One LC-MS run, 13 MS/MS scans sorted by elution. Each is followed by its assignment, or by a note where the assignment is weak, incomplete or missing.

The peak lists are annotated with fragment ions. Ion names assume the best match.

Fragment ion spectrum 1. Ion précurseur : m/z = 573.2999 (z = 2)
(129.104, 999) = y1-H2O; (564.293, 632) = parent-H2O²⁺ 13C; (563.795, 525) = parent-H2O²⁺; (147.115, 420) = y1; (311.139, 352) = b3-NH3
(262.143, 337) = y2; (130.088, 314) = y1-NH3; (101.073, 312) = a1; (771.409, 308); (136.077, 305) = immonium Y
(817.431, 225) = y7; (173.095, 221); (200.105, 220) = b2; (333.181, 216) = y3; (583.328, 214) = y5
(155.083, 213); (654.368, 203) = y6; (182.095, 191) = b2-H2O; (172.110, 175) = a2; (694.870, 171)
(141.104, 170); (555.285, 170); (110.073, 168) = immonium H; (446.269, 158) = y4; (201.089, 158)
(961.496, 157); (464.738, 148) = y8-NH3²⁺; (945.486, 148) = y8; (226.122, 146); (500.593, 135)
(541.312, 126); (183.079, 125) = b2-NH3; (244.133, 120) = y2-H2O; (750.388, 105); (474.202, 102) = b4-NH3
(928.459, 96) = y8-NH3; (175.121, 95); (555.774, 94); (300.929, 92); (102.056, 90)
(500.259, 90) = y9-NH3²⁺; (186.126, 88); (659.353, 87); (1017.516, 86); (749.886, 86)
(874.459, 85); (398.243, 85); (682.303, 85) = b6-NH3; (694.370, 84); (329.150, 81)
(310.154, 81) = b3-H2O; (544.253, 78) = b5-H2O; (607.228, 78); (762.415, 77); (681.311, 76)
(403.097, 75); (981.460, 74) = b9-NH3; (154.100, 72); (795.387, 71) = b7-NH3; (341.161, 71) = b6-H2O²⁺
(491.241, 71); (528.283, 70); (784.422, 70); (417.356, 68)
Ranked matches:
1. QAQYAHLADK selected as M+1 (99%)
Modifications: none
Calculated monoisotopic mass: 1143.5673 Da
Matched intensity: 66%
Bonds covered: 8 of 9
Protein match: ATP-dependent helicase/nuclease subunit A (addA, A0ABS7V3R5)
Residues: 545-554

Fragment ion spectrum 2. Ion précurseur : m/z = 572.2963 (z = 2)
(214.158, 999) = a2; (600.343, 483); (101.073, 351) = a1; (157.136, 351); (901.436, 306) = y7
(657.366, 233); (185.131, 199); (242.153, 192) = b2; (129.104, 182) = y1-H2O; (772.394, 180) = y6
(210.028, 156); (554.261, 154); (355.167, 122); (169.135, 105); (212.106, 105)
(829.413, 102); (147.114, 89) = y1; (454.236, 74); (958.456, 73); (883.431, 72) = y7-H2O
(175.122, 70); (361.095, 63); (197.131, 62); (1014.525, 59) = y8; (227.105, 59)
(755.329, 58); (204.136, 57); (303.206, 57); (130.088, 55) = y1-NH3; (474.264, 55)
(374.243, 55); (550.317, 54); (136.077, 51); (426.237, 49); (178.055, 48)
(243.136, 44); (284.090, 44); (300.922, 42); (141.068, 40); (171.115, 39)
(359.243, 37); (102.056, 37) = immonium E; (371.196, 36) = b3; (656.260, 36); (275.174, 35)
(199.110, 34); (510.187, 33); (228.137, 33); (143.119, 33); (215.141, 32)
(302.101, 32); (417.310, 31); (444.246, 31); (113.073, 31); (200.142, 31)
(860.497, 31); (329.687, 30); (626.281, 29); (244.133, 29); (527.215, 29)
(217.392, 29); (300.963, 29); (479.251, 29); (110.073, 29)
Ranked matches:
1. QLEQEDRPK selected as M+1 (40%)
2. GHM(ox)RGEAKGGK (15%)

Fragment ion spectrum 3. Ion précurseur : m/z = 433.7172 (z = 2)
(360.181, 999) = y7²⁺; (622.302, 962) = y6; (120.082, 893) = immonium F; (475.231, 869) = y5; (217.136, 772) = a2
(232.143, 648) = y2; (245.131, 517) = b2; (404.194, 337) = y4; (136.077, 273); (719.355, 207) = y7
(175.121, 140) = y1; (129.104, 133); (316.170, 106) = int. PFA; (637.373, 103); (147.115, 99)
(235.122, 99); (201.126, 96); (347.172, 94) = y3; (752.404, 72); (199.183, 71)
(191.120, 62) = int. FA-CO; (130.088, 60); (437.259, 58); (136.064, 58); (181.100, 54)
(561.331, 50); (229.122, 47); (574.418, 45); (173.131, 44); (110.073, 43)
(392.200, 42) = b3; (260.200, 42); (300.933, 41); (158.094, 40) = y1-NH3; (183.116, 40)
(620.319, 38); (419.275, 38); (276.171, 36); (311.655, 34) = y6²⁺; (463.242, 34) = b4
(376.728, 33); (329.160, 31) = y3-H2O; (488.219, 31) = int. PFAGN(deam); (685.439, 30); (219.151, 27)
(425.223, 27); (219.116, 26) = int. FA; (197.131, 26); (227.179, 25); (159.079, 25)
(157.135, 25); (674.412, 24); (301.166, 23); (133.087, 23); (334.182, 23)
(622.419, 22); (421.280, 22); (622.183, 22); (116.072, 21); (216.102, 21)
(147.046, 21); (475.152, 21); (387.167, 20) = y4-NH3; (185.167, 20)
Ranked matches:
1. FPFAGN(deam)GR (99%)
Modifications: deamidation on N6
Calculated monoisotopic mass: 865.4083 Da
Matched intensity: 76%
Bonds covered: 7 of 7

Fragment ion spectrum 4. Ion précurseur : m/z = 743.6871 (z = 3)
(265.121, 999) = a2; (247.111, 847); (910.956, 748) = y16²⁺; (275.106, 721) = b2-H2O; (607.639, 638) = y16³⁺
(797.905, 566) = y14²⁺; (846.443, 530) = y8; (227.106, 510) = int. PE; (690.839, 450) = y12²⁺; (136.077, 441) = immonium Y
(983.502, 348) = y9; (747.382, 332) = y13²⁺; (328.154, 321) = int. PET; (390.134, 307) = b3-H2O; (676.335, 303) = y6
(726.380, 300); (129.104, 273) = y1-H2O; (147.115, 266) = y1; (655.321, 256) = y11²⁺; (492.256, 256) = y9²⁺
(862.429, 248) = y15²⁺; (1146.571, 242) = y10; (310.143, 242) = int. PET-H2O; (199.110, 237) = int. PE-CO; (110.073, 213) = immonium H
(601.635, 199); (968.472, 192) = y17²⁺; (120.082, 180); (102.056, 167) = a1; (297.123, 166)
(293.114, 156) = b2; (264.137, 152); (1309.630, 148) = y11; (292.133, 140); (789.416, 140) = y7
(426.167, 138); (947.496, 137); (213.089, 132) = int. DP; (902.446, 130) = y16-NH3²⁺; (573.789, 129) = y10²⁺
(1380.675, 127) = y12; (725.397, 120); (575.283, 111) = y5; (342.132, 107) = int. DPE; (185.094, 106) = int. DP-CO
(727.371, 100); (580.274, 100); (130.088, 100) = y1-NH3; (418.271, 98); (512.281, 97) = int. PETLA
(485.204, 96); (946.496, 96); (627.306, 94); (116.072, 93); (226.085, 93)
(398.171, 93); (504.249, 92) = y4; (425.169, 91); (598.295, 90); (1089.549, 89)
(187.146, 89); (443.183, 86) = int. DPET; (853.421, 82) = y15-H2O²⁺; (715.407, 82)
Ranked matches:
1. EYDPETLAYYHGITANNEK selected as M+1 (99%)
Modifications: none
Calculated monoisotopic mass: 2227.0069 Da
Matched intensity: 76%
Bonds covered: 15 of 18

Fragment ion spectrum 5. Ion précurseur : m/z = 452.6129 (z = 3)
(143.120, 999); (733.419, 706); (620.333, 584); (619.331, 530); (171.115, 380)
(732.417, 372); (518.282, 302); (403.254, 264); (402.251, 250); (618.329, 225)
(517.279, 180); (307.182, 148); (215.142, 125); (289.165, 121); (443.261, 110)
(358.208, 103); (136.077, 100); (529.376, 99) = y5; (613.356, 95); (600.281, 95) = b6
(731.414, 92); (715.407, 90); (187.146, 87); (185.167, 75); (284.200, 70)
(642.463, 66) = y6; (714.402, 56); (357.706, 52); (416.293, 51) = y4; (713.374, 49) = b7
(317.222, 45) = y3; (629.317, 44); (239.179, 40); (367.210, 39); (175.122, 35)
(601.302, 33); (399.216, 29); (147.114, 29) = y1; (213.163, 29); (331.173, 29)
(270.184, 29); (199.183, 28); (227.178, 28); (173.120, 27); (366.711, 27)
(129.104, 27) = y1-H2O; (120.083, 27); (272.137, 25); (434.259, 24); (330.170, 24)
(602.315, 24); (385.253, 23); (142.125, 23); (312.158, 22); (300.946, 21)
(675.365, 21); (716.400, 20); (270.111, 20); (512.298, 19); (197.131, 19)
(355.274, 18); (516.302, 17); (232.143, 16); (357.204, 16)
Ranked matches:
1. NKGGQDLILVGIK selected as M+1 (80%)

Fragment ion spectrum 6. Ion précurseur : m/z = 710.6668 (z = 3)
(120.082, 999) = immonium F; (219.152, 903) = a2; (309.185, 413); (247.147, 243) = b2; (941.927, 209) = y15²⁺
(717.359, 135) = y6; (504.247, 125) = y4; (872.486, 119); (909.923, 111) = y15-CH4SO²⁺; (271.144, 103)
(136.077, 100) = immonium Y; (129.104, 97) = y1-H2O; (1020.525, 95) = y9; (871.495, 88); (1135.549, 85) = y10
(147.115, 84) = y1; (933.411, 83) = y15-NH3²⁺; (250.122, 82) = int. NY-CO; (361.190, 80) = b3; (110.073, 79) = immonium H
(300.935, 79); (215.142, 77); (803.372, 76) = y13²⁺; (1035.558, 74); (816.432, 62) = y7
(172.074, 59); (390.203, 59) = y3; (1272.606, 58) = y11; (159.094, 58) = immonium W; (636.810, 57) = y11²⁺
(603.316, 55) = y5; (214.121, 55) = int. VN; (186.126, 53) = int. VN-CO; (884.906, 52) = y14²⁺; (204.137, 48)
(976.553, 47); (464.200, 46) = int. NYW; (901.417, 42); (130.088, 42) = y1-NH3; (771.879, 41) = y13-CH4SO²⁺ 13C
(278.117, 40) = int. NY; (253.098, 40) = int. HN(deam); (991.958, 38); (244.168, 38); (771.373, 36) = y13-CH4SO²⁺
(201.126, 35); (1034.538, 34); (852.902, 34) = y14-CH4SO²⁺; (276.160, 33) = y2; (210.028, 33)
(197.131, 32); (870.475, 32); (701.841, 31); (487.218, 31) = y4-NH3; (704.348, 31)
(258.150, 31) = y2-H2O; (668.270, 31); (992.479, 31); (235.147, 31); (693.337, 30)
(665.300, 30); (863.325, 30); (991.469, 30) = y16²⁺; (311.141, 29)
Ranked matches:
1. FVNYWM(ox)HN(deam)GFVNVNNEK selected as M+1 (90%)
Modifications: oxidation on M6 and deamidation on N8
Calculated monoisotopic mass: 2127.9473 Da
Matched intensity: 73%
Bonds covered: 14 of 16

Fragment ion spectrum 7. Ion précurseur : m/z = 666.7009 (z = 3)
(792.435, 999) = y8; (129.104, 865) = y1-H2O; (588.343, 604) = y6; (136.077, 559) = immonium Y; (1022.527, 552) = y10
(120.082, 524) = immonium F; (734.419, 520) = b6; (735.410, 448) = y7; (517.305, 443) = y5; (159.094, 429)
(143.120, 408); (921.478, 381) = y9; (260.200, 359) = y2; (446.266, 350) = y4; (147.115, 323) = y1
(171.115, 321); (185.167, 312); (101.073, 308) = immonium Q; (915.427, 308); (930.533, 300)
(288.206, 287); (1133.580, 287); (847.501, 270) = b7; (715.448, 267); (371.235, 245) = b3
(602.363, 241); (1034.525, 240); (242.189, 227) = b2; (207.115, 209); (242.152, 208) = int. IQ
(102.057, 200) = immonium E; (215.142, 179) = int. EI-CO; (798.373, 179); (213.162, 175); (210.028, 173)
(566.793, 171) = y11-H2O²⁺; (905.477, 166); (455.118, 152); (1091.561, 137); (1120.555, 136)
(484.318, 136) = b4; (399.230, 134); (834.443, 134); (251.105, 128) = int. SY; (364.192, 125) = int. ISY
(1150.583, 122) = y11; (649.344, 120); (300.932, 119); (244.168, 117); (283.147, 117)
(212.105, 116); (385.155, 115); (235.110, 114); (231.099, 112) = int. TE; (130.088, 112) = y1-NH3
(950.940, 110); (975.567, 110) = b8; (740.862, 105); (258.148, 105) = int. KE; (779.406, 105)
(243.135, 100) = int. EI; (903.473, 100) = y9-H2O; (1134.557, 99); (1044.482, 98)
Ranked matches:
1. LKEISYIQTEGFAAGELK selected as M+1 (99%)
Modifications: none
Calculated monoisotopic mass: 1996.0517 Da
Matched intensity: 61%
Bonds covered: 14 of 17

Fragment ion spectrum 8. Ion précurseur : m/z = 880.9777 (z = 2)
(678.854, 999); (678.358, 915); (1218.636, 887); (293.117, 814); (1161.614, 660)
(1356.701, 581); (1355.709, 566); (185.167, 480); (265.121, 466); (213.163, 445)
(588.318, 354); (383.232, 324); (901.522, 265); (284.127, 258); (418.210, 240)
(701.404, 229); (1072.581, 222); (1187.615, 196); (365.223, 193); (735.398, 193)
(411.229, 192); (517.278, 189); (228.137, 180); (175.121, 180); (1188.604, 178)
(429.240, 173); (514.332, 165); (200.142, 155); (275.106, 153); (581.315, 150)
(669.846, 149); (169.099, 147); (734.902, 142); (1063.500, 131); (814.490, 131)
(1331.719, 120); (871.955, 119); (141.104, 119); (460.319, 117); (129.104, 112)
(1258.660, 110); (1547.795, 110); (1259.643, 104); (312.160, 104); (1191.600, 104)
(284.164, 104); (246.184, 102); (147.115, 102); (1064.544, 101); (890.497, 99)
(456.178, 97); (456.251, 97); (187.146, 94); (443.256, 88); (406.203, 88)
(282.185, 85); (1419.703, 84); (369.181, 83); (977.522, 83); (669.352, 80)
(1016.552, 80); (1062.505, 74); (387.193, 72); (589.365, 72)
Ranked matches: no peptide assigned

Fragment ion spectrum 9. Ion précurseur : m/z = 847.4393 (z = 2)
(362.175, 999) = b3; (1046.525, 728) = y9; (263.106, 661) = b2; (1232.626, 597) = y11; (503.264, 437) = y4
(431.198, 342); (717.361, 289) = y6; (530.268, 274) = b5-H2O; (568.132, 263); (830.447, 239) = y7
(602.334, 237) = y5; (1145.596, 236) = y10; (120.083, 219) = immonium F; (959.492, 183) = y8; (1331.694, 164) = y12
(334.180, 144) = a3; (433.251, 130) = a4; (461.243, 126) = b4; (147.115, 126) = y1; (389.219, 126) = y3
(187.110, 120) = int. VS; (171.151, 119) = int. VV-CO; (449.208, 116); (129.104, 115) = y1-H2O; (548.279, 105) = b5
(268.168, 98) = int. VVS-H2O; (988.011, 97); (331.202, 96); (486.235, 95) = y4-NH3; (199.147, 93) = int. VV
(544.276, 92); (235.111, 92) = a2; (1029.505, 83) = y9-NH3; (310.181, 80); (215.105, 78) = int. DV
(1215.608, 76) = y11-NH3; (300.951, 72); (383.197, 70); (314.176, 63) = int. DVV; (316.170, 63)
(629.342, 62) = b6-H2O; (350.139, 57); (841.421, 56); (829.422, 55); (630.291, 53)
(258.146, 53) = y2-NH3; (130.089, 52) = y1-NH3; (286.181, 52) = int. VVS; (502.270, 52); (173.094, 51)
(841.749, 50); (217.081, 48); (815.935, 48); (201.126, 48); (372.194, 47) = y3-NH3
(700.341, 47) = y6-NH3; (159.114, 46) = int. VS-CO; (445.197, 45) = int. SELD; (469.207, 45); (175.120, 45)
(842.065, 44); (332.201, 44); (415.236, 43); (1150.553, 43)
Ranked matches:
1. FDVVSVSELDVNNQK selected as M+1 (99%)
Modifications: none
Calculated monoisotopic mass: 1691.8366 Da
Matched intensity: 78%
Bonds covered: 12 of 14
Protein match: Riboflavin biosynthesis protein (ribF, A0AB35FX49)
Residues: 153-167

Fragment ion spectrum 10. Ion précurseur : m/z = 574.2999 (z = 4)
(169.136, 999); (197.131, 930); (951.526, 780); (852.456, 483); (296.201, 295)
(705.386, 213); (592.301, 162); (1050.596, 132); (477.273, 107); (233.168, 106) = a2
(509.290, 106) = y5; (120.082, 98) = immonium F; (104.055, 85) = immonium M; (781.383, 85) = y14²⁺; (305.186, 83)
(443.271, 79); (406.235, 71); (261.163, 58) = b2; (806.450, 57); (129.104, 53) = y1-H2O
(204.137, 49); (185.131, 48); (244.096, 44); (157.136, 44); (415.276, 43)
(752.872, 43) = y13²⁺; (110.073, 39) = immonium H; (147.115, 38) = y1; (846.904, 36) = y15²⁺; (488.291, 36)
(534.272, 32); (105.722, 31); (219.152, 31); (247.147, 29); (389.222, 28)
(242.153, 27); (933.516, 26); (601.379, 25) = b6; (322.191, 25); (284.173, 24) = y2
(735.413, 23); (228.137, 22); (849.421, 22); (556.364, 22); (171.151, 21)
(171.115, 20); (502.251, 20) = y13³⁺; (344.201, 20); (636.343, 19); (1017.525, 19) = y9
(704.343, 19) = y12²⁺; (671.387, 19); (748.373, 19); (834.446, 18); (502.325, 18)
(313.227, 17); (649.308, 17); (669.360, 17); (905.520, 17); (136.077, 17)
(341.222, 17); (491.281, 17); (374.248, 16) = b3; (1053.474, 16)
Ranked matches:
1. FIIAGVMGPNEFHEEIPGAHK selected as M+1 (90%)
Modifications: none
Calculated monoisotopic mass: 2292.1361 Da
Matched intensity: 14%
Bonds covered: 10 of 20

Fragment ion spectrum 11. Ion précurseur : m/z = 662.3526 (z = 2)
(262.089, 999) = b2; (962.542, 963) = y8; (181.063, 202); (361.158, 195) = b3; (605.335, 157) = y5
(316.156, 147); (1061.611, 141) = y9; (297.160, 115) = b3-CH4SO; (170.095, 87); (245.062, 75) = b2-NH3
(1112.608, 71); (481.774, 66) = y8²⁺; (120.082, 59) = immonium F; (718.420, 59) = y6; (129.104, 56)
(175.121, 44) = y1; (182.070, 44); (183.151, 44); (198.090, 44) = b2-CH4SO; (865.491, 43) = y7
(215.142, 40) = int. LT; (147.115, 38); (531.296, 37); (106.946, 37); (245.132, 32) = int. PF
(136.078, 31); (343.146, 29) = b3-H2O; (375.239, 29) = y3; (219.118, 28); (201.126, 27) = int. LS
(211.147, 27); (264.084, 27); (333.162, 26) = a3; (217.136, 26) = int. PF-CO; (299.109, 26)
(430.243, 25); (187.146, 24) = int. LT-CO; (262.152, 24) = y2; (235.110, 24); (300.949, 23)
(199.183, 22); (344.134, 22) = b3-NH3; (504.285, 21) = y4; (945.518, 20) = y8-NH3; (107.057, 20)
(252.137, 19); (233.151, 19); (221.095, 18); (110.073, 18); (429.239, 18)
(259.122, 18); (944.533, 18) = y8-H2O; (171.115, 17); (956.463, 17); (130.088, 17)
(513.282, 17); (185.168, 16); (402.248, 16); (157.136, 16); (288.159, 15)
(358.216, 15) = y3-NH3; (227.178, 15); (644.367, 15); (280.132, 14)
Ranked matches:
1. NM(ox)VPFLTELSR selected as M+1 (99%)
Modifications: oxidation on M2
Calculated monoisotopic mass: 1321.6700 Da
Matched intensity: 72%
Bonds covered: 9 of 10
Protein match: Bacteriocin immunity protein (KII88_04695, A0AB35FZ65)
Residues: 65-75

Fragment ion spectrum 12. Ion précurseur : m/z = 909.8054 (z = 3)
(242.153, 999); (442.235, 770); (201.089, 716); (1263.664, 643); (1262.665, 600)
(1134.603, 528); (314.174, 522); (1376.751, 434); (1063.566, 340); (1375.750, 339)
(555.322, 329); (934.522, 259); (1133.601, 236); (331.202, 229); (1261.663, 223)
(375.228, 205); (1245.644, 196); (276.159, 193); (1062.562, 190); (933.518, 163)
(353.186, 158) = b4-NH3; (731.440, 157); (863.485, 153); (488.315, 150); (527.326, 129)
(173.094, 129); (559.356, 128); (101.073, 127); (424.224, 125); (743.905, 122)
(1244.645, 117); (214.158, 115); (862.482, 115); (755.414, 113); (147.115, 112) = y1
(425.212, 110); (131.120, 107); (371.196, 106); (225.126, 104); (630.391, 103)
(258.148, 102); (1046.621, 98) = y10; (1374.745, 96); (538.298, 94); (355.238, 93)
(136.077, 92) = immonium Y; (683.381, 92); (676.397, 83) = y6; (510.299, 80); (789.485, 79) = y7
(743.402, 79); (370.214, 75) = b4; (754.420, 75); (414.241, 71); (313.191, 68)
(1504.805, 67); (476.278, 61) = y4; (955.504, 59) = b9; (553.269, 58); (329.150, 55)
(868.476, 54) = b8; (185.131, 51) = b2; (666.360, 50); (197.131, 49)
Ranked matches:
1. LAANHTFLSESYDETGSLLTVELSK selected as M+2 (90%)
Modifications: none
Calculated monoisotopic mass: 2724.3494 Da
Matched intensity: 7%
Bonds covered: 9 of 24

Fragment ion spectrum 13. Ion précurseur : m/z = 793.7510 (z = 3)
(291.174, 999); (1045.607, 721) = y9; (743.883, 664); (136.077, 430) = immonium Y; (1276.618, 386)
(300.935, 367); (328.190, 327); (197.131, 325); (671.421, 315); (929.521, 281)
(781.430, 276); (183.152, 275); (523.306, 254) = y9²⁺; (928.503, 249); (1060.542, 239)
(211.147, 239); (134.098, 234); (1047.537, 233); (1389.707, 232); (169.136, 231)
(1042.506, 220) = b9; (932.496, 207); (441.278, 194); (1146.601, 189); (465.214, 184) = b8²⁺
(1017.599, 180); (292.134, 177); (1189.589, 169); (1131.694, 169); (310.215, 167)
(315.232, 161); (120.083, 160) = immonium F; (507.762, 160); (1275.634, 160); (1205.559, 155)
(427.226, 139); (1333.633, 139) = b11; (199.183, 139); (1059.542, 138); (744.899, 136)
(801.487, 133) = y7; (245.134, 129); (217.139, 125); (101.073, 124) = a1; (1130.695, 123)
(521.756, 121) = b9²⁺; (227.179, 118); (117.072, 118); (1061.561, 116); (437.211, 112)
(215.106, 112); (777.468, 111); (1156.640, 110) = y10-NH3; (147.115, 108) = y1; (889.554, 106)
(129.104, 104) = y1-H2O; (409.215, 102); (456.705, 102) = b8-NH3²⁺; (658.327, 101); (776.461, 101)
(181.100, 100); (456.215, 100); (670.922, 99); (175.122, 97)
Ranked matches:
1. QSERNEQGLYQPFIDELLAK selected as M+1 (90%)
Modifications: none
Calculated monoisotopic mass: 2377.1914 Da
Matched intensity: 22%
Bonds covered: 5 of 19
Protein match: Glutamate--tRNA ligase (gltX, A0ABM9V7U8)
Residues: 85-104

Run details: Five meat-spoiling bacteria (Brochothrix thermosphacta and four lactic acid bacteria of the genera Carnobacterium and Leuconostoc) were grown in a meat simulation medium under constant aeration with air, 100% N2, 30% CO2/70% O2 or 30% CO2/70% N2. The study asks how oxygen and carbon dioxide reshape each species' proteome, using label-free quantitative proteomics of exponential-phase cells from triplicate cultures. Experimental condition: material: bacterial cells; medium: meat simulation medium; time: exponential growth phase. Proteolysis: trypsin. Precursors were fragmented using HCD; instrument: Q Exactive HF-X.